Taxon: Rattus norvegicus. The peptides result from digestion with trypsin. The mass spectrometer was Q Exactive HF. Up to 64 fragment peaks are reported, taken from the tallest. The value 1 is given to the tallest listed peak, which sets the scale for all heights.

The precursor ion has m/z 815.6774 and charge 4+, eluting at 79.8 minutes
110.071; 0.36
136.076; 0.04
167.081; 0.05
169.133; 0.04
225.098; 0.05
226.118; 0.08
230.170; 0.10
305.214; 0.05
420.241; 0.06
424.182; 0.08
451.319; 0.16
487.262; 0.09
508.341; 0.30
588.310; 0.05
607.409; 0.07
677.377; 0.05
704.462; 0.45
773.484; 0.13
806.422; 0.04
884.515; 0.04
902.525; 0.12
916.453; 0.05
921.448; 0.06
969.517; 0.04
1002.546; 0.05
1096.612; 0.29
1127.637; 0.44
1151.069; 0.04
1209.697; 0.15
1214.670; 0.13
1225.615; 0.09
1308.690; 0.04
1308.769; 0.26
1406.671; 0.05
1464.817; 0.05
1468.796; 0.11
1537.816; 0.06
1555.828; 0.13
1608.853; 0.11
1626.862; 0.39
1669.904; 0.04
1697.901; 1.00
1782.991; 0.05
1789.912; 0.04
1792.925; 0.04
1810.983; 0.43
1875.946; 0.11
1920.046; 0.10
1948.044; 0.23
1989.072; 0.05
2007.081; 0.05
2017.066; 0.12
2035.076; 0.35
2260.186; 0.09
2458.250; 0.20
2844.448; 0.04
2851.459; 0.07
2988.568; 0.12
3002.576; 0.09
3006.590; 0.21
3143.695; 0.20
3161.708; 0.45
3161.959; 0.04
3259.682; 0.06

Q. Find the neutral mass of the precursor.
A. 3258.680 Da, from (m/z − 1.00728) × 4.

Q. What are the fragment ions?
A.
- b(10), 1697.901
- y(4), 704.462
- y(8)-H3PO4, 1127.637
- b(11), 1810.983
- b(9), 1626.862
- imm(H), 110.071
- b(13), 2035.076
- y(2), 508.341
- b(4), 1096.612
- b(6), 1308.769
- b(12), 1948.044
- b(17)-H3PO4, 2458.250
- y(1), 451.319
- b(5), 1209.697
- y(5)-H3PO4, 773.484
- y(9)-H3PO4, 1214.670
- b(8), 1555.828
- y(6)-H3PO4, 902.525
- b(13)-H2O, 2017.066
- b(9)-H2O, 1608.853
- b(7), 1468.796
- a(12), 1920.046
- y(8), 1225.615
- b(15), 2260.186
- int. PQ, 226.118
- y(3), 607.409
- b(1), 420.241
- b(8)-H2O, 1537.816
- p, 3259.682
- whole tag, 305.214
- int. K(tmtpro)ED, 677.377
- y(11)-H3PO4, 1464.817
- a(13), 2007.081
- int. HS, 225.098
- a(11), 1782.991
- a(10), 1669.904

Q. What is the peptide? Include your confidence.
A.
#1 (tmtpro)-DK(tmtpro)EDLVC(cam)SAALHSPQES(ph)PVGK(tmtpro)	0.99

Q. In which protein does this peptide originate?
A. Reticulon-4 (Rtn4, Q9JK11), residues 317 to 337.

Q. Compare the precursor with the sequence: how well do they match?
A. Error in ppm: +0.8 (calculated m/z 815.6767).